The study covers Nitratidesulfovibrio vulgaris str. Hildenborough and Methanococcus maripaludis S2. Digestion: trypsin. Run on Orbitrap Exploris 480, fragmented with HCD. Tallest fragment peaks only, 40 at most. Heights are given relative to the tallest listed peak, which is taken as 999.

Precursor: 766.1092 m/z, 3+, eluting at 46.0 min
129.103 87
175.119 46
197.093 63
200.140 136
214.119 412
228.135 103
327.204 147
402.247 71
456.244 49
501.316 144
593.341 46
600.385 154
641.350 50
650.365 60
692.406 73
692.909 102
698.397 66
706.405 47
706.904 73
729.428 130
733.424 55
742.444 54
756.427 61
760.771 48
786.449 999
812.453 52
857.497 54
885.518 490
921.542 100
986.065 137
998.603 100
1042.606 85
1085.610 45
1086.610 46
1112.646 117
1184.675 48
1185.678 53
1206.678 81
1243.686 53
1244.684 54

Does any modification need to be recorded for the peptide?
The answer is no.

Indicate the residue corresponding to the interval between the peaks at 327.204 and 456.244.
The residue matching the gap of 129.040 is glutamate (E), residue mass 129.043.

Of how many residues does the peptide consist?
A total of 20 residues.

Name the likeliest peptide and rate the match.
VNIEKLDKLMNLVGEVVINR [99%]

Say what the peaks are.
175.12  y1
197.09  b2-NH3
200.14  internal NI-CO
214.12  b2
228.14  internal NI
327.20  b3
402.25  y3
456.24  b4
501.32  y4
600.39  y5
641.35  b11-NH3++
706.41  b12++
706.90  b12++ 13C
729.43  y6
786.45  y7
812.45  b7
885.52  y8
998.60  y9
1112.65  y10
1184.68  b10
1185.68  b10 13C
1243.69  y11
1244.68  y11 13C

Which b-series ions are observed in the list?
b2, b3, b4, b7, b10 and b12.

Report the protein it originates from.
Chemotaxis protein CheA (cheA, Q6LYR1, Methanococcus maripaludis), residues 548 to 567.

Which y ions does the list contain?
y1, y3, y4, y5, y6, y7, y8, y9, y10 and y11.